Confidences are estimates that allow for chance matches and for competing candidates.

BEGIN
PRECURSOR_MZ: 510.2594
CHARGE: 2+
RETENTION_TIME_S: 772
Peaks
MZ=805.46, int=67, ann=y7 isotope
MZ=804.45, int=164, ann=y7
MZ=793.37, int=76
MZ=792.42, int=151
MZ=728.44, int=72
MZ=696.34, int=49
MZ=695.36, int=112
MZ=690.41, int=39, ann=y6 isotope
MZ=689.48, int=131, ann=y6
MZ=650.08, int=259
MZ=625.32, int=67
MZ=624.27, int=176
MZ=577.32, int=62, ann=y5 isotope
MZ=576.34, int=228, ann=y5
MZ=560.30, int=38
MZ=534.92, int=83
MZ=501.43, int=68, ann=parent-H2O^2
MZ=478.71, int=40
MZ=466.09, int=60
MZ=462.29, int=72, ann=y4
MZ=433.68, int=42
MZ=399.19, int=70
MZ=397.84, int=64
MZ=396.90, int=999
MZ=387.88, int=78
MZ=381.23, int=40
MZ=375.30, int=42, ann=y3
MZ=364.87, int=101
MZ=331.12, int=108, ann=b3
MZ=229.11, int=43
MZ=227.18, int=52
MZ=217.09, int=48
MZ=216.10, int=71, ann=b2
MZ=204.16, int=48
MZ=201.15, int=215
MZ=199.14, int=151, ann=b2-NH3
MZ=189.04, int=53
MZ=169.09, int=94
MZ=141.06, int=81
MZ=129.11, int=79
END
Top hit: TNDINSSIR [0.99]
Theoretical neutral mass: 1018.5043 Da; Error: -0.1 ppm; Bond coverage: 5 of 8; Taxon: Ruminiclostridium cellulolyticum

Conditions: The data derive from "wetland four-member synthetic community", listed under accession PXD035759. Sample details: organism: Ruminiclostridium cellulolyticum + Desulfovibrio vulgaris + Methanospirillum hungatei + Methanosaeta concilii; strain: H10 + Hildenborough + JF-1 + GP6; material: cells (quad-culture cell pellet); medium: modified VM medium with 10 g/L cellulose. Digest: trypsin. Instrument and fragmentation method: LTQ Orbitrap Elite, HCD. Fragments were measured at unit resolution, so match them within 0.5 m/z.